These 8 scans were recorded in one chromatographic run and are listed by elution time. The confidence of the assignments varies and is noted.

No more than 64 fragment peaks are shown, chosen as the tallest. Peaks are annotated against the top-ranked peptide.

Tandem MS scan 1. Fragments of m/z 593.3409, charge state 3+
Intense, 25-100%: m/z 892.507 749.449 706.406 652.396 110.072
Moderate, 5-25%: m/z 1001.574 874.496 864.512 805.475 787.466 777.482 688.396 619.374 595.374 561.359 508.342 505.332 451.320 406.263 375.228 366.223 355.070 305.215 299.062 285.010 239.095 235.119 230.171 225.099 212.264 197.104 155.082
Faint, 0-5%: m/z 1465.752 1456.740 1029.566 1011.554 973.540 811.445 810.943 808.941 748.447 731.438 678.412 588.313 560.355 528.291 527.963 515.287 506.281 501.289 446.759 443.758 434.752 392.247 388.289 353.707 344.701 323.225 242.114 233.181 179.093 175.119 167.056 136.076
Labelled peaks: 451.320 y(1), 508.342 y(2), 595.374 y(3), 652.396 y(4), 749.449 y(5), 375.228 y(5)++, 443.758 y(6)++, 973.540 y(7), 406.263 b(1), 505.332 b(2), 619.374 b(3), 706.406 b(4), 805.475 b(5), 892.507 b(6), 1029.566 b(7), 515.287 b(7)++, 731.438 y(5)-H2O, 366.223 y(5)-H2O++, 434.752 y(6)-H2O++, 528.291 y(8)-NH3++, 688.396 b(4)-H2O, 787.466 b(5)-H2O, 874.496 b(6)-H2O, 1011.554 b(7)-H2O, 506.281 b(7)-H2O++, 678.412 a(4), 777.482 a(5), 864.512 a(6), 1001.574 a(7), 155.082 internal PG, 197.104 internal SH-CO, 225.099 internal SH, 235.119 internal HP, 242.114 internal PGS, 110.072 Imm-H, 305.215 whole tag
ID: (tmtpro)-TVNSVSHPGSGK(tmtpro) (0.99)
Mods: a TMTpro tag on the N-terminus and a TMTpro tag on K12 | Taxon: Mus musculus | Residues whose order the peaks leave open: none

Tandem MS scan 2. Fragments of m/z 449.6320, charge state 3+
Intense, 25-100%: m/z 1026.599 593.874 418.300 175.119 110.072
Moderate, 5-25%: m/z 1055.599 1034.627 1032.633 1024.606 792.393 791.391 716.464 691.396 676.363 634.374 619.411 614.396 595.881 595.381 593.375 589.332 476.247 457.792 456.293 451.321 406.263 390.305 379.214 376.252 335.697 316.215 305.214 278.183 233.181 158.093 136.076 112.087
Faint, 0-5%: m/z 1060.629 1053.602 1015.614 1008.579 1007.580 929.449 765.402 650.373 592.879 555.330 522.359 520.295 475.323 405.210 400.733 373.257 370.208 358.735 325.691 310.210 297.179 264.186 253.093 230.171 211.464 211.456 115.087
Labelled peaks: 451.321 y(1), 522.359 y(2), 619.411 y(3), 310.210 y(3)++, 716.464 y(4), 358.735 y(4)++, 376.252 b(1), 475.323 b(2), 316.215 b(3)++, 614.396 b(3)-NH3, 112.087 Imm-R-NH3, 305.214 whole tag
ID: (tmtpro)-AVRPPAK(tmtpro) (0.90)
Mods: a TMTpro tag on the N-terminus and a TMTpro tag on K7 | Taxon: Mus musculus | Residues whose order the peaks leave open: none

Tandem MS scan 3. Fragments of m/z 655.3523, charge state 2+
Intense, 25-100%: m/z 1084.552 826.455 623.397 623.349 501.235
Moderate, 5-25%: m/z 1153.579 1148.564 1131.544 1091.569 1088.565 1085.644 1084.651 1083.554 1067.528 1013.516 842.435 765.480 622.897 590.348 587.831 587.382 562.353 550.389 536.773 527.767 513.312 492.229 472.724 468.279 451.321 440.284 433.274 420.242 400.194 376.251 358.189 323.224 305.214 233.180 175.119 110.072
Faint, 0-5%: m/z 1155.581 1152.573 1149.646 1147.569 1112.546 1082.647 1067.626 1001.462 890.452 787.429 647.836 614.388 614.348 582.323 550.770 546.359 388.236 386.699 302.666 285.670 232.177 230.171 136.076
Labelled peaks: 175.119 y(1), 890.452 y(8), 420.242 b(1), 590.348 b(3), 826.455 y(8)-CH4SO, 787.429 b(5)-CH4SO, 562.353 a(3), 623.349 parent-CH4SO++, 305.214 whole tag
ID: (tmtpro)-DGIM(ox)NLNGR (0.45)

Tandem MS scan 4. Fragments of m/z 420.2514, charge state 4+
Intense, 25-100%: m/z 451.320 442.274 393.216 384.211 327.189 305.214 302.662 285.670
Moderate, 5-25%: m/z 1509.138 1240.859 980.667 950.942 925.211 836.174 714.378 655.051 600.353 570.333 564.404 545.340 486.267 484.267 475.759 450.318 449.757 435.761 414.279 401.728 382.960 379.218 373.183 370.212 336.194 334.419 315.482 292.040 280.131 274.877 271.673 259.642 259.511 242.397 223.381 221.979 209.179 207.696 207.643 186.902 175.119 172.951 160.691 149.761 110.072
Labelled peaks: 451.320 y(1), 564.404 y(2), 442.274 b(1), 570.333 b(2), 285.670 b(2)++, 336.194 b(3)++, 393.216 b(4)++, 449.757 b(5)++, 327.189 b(3)-H2O++, 384.211 b(4)-H2O++, 484.267 b(6)-H2O++, 414.279 a(1), 110.072 Imm-H, 305.214 whole tag
ID: (tmtpro)-HQTNISELK(tmtpro) (0.99)
Mods: a TMTpro tag on the N-terminus and a TMTpro tag on K9 | Taxon: Mus musculus | Residues whose order the peaks leave open: S6-E7

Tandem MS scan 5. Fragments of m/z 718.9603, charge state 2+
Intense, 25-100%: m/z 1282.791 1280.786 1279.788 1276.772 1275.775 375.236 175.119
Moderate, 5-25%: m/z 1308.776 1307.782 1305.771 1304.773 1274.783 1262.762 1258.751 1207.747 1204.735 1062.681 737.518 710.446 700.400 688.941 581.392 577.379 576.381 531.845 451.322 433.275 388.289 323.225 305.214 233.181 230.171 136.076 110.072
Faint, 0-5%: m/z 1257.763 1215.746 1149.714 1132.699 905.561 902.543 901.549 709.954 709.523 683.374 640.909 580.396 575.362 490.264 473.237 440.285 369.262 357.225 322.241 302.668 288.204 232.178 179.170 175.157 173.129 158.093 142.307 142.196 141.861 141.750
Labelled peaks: 175.119 y(1), 288.204 y(2), 375.236 y(3), 490.264 y(4), 700.400 y(6), 737.518 b(1), 1062.681 b(4), 531.845 b(4)++, 1149.714 b(5), 575.362 b(5)++, 158.093 y(1)-NH3, 357.225 y(3)-H2O, 473.237 y(4)-NH3, 683.374 y(6)-NH3, 1132.699 b(5)-NH3, 709.523 a(1), 709.954 parent-H2O++, 710.446 parent-NH3++, 305.214 whole tag
ID: (tmtpro)-K(tmtpro)PIDSLR (0.98)
Mods: a TMTpro tag on the N-terminus and a TMTpro tag on K1 | Taxon: Mus musculus | Residues whose order the peaks leave open: P2-I3

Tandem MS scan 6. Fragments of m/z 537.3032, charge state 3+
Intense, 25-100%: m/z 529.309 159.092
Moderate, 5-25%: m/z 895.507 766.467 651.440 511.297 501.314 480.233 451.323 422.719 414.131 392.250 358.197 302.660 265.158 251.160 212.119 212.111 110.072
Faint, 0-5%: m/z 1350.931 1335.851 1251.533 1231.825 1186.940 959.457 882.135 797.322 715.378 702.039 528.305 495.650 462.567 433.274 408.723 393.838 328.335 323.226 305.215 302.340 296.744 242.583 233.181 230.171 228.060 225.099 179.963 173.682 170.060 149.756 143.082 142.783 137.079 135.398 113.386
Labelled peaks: 451.323 y(1), 651.440 y(3), 766.467 y(4), 895.507 y(5), 392.250 b(1), 529.309 b(2), 265.158 b(2)++, 358.197 b(3)++, 422.719 b(4)++, 959.457 b(5), 480.233 b(5)++, 511.297 b(2)-H2O, 501.314 a(2), 110.072 Imm-H, 159.092 Imm-W, 305.215 whole tag
ID: (tmtpro)-SHWEDLSK(tmtpro) (0.99)
Mods: a TMTpro tag on the N-terminus and a TMTpro tag on K8 | Taxon: Mus musculus | Residues whose order the peaks leave open: L6-S7

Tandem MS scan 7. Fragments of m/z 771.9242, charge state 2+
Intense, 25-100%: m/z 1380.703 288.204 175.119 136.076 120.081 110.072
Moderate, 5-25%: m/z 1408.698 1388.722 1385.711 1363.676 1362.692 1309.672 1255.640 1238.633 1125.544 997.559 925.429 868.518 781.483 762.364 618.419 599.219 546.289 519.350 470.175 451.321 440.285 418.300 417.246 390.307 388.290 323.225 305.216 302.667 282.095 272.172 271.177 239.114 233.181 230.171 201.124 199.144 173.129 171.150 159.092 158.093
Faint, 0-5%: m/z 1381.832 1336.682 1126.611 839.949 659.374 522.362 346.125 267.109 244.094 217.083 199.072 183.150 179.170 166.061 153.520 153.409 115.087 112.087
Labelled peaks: 175.119 y(1), 288.204 y(2), 417.246 y(3), 546.289 y(4), 762.364 y(6), 925.429 y(7), 1125.544 y(9), 418.300 b(1), 519.350 b(2), 618.419 b(3), 781.483 b(4), 868.518 b(5), 997.559 b(6), 1126.611 b(7), 1255.640 b(8), 158.093 y(1)-NH3, 271.177 y(2)-NH3, 390.307 a(1), 346.125 internal SEE, 112.087 Imm-R-NH3, 136.076 Imm-Y, 305.216 whole tag
ID: (tmtpro)-LTVYSEEELR (0.99)
Mods: a TMTpro tag on the N-terminus | Taxon: Mus musculus | Residues whose order the peaks leave open: none

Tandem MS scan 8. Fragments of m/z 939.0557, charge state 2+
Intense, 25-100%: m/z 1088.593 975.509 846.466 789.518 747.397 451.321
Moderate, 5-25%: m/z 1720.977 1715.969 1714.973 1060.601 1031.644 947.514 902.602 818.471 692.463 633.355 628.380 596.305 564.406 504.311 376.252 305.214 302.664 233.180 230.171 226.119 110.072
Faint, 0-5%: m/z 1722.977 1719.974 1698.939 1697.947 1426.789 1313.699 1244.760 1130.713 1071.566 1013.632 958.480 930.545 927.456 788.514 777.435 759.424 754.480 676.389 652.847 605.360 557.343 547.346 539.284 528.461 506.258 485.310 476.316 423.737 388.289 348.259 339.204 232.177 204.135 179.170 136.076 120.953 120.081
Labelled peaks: 451.321 y(1), 564.406 y(2), 692.463 y(3), 789.518 y(4), 902.602 y(5), 1031.644 y(6), 1130.713 y(7), 1244.760 y(8), 376.252 b(1), 504.311 b(2), 633.355 b(3), 747.397 b(4), 846.466 b(5), 975.509 b(6), 1088.593 b(7), 1313.699 b(9), 1426.789 b(10), 1013.632 y(6)-H2O, 557.343 y(7)-NH3++, 958.480 b(6)-NH3, 1071.566 b(7)-NH3, 348.259 a(1), 476.316 a(2), 605.360 a(3), 818.471 a(5), 947.514 a(6), 1060.601 a(7), 930.545 parent-NH3++, 226.119 internal PQ, 339.204 internal LPQ, 305.214 whole tag
ID: (tmtpro)-AQENVELPQLK(tmtpro) (0.99)
Mods: a TMTpro tag on the N-terminus and a TMTpro tag on K11 | Taxon: Mus musculus | Residues whose order the peaks leave open: none

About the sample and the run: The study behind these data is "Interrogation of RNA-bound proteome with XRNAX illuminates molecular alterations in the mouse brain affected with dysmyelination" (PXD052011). The sample under study is from Mus musculus. Conditions of this sample: material: whole brain. Proteolytic enzyme: trypsin. Fragmentation was carried out by HCD, with Q Exactive HF-X as the instrument.